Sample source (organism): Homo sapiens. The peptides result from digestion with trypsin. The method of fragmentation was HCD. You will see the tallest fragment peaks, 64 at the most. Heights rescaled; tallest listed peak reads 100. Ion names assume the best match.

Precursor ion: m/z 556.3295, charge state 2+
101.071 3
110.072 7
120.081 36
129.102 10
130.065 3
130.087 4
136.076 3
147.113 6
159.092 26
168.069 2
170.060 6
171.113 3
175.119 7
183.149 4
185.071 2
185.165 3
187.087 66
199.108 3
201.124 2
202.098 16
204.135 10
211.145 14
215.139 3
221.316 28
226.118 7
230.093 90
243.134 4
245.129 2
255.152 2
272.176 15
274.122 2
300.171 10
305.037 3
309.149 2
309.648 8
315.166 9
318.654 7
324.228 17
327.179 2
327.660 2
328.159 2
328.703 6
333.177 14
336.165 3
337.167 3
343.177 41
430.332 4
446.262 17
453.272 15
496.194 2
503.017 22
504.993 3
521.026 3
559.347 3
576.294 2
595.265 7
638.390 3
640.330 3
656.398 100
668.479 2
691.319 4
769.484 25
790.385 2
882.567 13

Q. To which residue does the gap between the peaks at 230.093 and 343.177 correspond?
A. The gap equals 113.084 and corresponds to leucine or isoleucine (L/I), which has a residue mass of 113.084.

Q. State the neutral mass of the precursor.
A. Neutral mass = 2 × (m/z − 1.00728) = 1110.644 Da.

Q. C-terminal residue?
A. K, that is, lysine.

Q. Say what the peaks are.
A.
m/z 147.113: y1 +K
m/z 204.135: y2 +G
m/z 333.177: y3 +E
m/z 446.262: y4 +L
m/z 559.347: y5 +L
m/z 656.398: y6 +P
m/z 328.703: y6^2
m/z 769.484: y7 +I
m/z 882.567: y8 +L
m/z 230.093: b1 +[Carbamyl]-W
m/z 343.177: b2 +L
m/z 129.102: y1-H2O
m/z 130.087: y1-NH3
m/z 315.166: y3-H2O
m/z 638.390: y6-H2O
m/z 202.098: a1
m/z 183.149: internal IP-CO
m/z 211.145: internal IP
m/z 215.139: internal LE-CO
m/z 243.134: internal LE
m/z 324.228: internal LIP
m/z 453.272: internal PLLE
m/z 159.092: immonium W

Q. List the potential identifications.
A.
1. [Carbamyl]-WLIPLLEGK, 99%

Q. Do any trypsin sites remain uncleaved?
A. There are none.

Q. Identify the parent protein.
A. Acyl-CoA dehydrogenase family member 10 (ACAD10, Q6JQN1), residues 779 to 787.